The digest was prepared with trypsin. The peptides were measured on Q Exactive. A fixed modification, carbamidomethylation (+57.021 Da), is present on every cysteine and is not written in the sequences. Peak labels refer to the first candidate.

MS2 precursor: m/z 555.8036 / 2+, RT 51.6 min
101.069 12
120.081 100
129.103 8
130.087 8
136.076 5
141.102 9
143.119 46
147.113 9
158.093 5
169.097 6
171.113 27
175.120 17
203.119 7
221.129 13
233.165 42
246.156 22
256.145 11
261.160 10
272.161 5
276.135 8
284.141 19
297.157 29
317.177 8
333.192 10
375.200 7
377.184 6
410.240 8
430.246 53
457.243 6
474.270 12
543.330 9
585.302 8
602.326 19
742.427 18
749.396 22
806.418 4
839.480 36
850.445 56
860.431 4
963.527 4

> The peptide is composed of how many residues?
It contains 9 residues.

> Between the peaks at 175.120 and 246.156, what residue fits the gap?
The observed gap, 71.036, agrees with the residue mass of alanine (A), 71.037.

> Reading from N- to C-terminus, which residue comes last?
R, that is, arginine.

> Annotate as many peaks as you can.
175.120: y1 +R, 246.156: y2 +A, 375.200: y3 +E, 474.270: y4 +V, 602.326: y5 +Q, 749.396: y6 +F, 850.445: y7 +T, 963.527: y8 +L, 261.160: b2 +FL, 158.093: y1-NH3, 457.243: y4-NH3, 585.302: y5-NH3, 233.165: a2, 276.135: internal-FQ, 377.184: internal-TFQ, 120.081: immonium F

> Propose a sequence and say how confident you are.
1. FLTFQVEAR - firm
Probably co-isolated: GLTPAQLPWK, charge 2, m/z 555.82; its peaks: 147.113: y1, 171.113: b2, 272.161: b3, 333.192: y2, 430.246: y3, 543.330: y4, 742.427: y6, 839.480: y7